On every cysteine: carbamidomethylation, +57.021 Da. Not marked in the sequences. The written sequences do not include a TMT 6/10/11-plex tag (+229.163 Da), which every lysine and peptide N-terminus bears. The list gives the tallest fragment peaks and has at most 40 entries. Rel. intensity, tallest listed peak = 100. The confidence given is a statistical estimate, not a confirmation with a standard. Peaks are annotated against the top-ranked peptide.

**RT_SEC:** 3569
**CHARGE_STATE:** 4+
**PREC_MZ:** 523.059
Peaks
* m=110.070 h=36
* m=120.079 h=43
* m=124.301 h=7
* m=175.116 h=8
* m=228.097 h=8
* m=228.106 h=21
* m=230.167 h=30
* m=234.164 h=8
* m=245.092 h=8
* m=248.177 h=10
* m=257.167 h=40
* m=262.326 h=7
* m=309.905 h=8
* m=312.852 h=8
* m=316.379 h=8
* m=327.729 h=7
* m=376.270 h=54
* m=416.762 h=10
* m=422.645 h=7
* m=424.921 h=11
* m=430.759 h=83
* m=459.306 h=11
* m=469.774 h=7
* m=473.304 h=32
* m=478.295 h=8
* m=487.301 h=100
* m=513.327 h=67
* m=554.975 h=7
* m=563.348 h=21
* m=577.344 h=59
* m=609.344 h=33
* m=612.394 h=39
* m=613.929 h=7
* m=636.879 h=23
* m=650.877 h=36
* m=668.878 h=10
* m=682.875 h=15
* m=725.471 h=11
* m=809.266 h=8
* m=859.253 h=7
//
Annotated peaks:
y1+ +K 376.270
y2+ +H 513.327
y2++ 257.167
y3+ +V 612.394
y4+ +I 725.471
b4++ 430.759
b5++ +I 487.301
b7++ +PM[+15.9949] 609.344
b8++ +F 682.875
b5-H2O++ 478.295
int. PM[+15.9949] 245.092
int. TK 459.306
H immonium 110.070
F immonium 120.079
intact tag 230.167
Assignment: DGTKIPM[+15.9949]FIVHK (confidence 0.99)
Modifications: oxidation on M7
Monoisotopic mass: 2088.2374 Da
Share of listed intensity explained: 63%
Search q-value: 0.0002
Source protein: Prolyl endopeptidase (Prep, Q9QUR6)
Residues: 446-457
Protein's organism: Mus musculus

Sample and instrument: Biological source: Mus musculus. Sample details: run type: fraction series; material: striatum; mixed conditions: vehicle + L-dopa and sitagliptin + L-dopa; fraction: fraction 05. Digestion of the proteins employed trypsin. Acquisition: HCD on Orbitrap Exploris 240.